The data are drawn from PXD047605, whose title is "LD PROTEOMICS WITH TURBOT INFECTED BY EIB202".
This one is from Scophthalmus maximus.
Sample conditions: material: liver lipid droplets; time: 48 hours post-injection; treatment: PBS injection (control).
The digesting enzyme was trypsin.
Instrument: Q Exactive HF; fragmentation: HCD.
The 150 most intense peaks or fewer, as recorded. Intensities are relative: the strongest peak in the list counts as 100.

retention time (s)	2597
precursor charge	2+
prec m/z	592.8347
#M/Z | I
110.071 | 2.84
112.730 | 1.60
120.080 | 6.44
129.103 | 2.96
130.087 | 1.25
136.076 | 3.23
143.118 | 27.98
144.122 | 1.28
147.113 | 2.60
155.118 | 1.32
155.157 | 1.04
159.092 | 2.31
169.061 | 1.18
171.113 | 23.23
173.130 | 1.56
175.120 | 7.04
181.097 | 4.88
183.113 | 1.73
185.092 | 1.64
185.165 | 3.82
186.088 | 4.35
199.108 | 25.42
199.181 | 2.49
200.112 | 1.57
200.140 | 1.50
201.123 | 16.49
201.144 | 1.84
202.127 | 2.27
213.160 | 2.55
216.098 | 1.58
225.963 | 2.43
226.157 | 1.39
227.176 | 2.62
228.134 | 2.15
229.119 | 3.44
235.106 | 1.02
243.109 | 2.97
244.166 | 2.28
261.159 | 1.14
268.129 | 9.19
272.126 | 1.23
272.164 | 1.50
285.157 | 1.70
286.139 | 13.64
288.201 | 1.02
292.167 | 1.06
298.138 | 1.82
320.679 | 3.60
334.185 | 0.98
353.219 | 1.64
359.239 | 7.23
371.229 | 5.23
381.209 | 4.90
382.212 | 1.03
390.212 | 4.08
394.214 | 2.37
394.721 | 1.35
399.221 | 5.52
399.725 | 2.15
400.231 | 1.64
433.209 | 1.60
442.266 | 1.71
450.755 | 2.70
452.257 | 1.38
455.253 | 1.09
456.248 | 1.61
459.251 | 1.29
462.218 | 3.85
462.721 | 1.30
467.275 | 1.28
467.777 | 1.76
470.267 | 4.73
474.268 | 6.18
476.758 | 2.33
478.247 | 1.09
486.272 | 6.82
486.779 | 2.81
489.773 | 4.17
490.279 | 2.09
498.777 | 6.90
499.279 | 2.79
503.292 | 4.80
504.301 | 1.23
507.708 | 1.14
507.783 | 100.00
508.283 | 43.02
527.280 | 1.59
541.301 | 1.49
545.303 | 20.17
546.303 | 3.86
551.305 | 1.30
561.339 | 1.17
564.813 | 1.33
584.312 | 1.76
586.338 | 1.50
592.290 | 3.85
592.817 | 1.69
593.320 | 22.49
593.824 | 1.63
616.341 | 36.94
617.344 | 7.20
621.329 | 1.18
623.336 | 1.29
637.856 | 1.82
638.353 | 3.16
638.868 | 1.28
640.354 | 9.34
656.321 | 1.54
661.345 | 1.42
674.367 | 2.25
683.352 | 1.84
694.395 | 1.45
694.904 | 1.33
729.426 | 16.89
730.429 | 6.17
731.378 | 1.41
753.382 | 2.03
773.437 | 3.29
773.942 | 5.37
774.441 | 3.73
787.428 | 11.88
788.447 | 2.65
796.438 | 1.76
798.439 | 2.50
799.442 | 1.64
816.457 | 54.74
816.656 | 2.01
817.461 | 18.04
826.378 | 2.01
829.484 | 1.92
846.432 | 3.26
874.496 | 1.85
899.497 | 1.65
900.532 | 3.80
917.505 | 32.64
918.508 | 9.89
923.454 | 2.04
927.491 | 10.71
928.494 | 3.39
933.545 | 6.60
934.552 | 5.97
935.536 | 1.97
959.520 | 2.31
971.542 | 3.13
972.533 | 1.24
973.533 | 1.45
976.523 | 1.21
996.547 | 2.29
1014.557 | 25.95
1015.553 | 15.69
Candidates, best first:
#1 GIPTSLAADALR 99%
Modified residues: none; Elemental formula: C51H89N15O17; Precursor mass error: -1.0 ppm; Share of listed intensity explained: 65%; Neutral mass: 1183.655 Da
Explained peaks: 143.12 a2+, 144.12 a2+ 13C, 171.11 b2+, 173.13 internal SL-CO, 175.12 y1+, 181.10 internal PT-H2O, 183.11 internal SL-H2O, 199.11 internal PT, 200.11 internal PT 13C, 201.12 internal SL, 202.13 internal SL 13C, 268.13 internal PTS-H2O, 286.14 internal PTS, 288.20 y2+, 359.24 y3+, 399.22 internal IPTS, 456.25 b5+, 459.25 y9++, 474.27 y4+, 498.78 y10-H2O++, 499.28 y10-H2O++ 13C, 507.78 y10++, 508.28 y10++ 13C, 541.30 internal PTSLAA, 545.30 y5+, 546.30 y5+ 13C, 616.34 y6+, 617.34 y6+ 13C, 729.43 y7+, 730.43 y7+ 13C, 798.44 y8-H2O+, 799.44 y8-H2O+ 13C, 816.46 y8+, 817.46 y8+ 13C, 899.50 y9-H2O+, 917.51 y9+, 918.51 y9+ 13C, 996.55 y10-H2O+, 1014.56 y10+, 1015.55 y10+ 13C